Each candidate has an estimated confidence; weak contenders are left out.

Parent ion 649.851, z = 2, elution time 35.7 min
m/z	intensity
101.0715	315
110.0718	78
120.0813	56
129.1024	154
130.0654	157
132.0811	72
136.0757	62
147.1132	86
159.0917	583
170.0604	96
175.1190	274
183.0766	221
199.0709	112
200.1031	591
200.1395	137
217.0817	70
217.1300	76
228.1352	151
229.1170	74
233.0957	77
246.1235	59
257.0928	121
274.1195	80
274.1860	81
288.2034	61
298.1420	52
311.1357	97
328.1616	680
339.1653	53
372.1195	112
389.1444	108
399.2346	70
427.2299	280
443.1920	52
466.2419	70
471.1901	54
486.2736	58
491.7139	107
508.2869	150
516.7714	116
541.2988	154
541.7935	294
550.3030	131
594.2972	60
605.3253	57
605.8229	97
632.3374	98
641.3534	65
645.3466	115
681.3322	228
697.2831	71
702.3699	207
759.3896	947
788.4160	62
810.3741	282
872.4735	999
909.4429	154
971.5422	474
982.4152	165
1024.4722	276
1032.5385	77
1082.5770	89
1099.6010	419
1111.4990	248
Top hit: AQQVLGGHGYIR, 0.99
Modified residues: none | Formula: C57H91N19O16 | Explained intensity: 60% | Bond coverage: 9 of 11 | Neutral mass: 1297.687 Da | Residues whose order the peaks leave open: A1-Q2, G9-Y10
Annotation:
- Imm-Q, 101.07
- Imm-H, 110.07
- Imm-Y, 136.08
- y1, 175.12
- b2-NH3, 183.08
- b2, 200.10
- int(QV-CO), 200.14
- int(QV), 228.14
- y2, 288.20
- b3-NH3, 311.14
- b3, 328.16
- a4, 399.23
- b4, 427.23
- y9 2+, 486.27
- y4, 508.29
- y10-NH3 2+, 541.79
- y10 2+, 550.30
- y11-NH3 2+, 605.82
- y5, 645.35
- y6, 702.37
- y7, 759.39
- y8, 872.47
- y9, 971.54
- y10-NH3, 1082.58
- y10, 1099.60

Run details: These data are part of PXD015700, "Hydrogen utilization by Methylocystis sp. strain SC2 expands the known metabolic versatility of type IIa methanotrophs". Taxon: Methylocystis hydrogenophila. Conditions of this sample: strain: SC2; material: cells. The proteins underwent trypsin digestion. Instrument: Q Exactive.